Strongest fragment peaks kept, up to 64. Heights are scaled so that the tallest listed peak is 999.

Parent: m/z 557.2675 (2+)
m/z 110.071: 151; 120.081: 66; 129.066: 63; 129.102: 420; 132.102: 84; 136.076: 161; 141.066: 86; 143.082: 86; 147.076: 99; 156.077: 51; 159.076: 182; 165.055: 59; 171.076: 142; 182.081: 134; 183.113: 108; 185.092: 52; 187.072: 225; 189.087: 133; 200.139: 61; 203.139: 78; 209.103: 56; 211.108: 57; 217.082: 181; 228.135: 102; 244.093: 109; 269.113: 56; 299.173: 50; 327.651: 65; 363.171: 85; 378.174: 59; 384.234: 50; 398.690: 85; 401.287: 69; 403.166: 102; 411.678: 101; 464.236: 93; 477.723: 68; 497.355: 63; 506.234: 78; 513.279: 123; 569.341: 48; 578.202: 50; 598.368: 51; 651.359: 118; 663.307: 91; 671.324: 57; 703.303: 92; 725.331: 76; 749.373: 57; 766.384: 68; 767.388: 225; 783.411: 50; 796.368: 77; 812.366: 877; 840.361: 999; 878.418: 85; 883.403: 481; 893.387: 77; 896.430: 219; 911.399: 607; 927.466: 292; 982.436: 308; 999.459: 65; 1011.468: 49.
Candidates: {"GEGSSREHAAL": 0.99}
PTMs: none | Chemical formula: C44H72N16O18 | Precursor error: -0.5 ppm | Share of listed intensity explained: 53% | Cleavages seen: 7 of 10 | From protein: Probable aconitate hydratase, mitochondrial (aco-2, P34455) | Protein positions: 660-670 | Observed mass: 1112.520 Da | Order not fixed by the main ion series: G1-E2, S5-E7
Matched peaks: 110.071 = imm H, 132.102 = y1, 159.076 = a2, 187.072 = b2, 203.139 = y2, 244.093 = b3, 411.678 = b8-18^2, 464.236 = y9^2, 703.303 = b7, 766.384 = y7-17, 783.411 = y7, 812.366 = a8, 840.361 = b8, 883.403 = a9, 893.387 = b9-18, 911.399 = b9, 927.466 = y9, 982.436 = b10

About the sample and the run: Sample organism: Caenorhabditis elegans. Conditions of this sample: strain: syp-4::ha(ie29); gfp::cosa-1(meIs8); genotype: HA-tagged SYP-4, GFP-tagged COSA-1; material: meiotic nuclei from germline; time: young adult (48 hours after L1); medium: peptone-enriched nematode growth medium with E. coli OP50; treatment: bait: anti-HA antibody (SYP-4::HA); extract: anti-HA immunoprecipitation, in-gel digestion. Protease used: chymotrypsin.